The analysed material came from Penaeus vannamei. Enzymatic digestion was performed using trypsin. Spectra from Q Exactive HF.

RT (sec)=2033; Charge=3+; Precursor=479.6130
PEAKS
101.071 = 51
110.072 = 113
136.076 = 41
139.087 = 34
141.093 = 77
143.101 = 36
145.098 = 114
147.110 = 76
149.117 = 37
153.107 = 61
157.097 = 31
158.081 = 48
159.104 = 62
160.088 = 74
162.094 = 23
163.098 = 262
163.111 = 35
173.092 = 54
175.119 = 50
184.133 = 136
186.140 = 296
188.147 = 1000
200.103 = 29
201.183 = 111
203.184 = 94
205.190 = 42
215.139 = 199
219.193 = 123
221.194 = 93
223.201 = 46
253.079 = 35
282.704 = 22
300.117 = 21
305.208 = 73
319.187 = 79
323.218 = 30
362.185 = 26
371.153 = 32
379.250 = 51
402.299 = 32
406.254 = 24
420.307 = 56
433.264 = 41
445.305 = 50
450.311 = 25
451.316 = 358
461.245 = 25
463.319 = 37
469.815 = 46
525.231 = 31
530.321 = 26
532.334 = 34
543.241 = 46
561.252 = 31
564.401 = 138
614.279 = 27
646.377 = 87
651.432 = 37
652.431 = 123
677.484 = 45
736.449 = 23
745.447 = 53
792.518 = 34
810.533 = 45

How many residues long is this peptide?
Residues: 11.

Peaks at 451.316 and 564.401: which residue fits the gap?
Measured gap 113.085 versus residue mass 113.084: a match to leucine or isoleucine (L/I).

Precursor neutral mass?
Multiplying (m/z − 1.00728) by 3 gives a neutral mass of 1435.817 Da.

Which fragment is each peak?
451.316 y1 +K(itraq8)
564.401 y2 +L
282.704 y2^2
677.484 y3 +L
173.092 b2 +TA
561.252 b6
371.153 b4-H2O
543.241 b6-H2O
614.279 b7-H2O
145.098 a2
101.071 immonium Q

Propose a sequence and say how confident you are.
TASETAAQLLK(itraq8)
Estimated confidence: confident, 99%

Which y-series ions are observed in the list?
y1, y2 and y3.

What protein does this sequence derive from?
Endoplasmic reticulum transmembrane protein (C7M84_006418, A0A423TF23), residues 145 to 155.

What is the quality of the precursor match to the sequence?
Calculated m/z 479.6136 implies an error of -1.2 ppm.

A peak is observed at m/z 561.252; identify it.
m/z 561.252 is identified as b6, representing the first 6 residues (TASETA), charge 1+.